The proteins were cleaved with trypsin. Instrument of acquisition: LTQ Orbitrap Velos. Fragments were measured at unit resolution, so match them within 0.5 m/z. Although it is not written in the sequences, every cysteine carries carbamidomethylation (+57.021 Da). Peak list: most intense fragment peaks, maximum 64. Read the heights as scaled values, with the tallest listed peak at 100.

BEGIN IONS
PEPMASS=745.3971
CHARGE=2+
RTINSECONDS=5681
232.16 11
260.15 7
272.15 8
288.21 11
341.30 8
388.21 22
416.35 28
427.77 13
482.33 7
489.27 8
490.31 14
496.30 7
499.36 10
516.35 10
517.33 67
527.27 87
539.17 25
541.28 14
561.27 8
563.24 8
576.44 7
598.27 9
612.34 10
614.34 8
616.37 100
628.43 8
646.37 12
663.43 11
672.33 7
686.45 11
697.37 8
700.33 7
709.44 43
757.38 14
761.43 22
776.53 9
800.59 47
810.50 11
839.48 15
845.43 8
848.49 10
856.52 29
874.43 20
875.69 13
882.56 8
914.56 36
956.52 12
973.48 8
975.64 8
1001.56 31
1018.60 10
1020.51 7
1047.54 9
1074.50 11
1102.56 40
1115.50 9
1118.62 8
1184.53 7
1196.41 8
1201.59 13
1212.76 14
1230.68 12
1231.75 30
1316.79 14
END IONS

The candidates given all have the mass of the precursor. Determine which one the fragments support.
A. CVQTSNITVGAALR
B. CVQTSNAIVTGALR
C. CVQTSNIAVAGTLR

Answer: B (CVQTSNAIVTGALR).

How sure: firm
Assigned peaks: y6 = 616.37, y5 = 517.33, y8 = 800.59, y11 = 1102.56, y9 = 914.56, y10 = 1001.56, y4 = 416.35, b7 = 761.43, b3 = 388.21, b8 = 874.43, y12 = 1230.68, b9-NH3 = 956.52, y2 = 288.21, b10 = 1074.50, a2 = 232.16, y5-H2O = 499.36, b9 = 973.48, b4 = 489.27, y3-H2O = 341.30, b2 = 260.15, b6-H2O = 672.33, b5 = 576.44, b12-H2O = 1184.53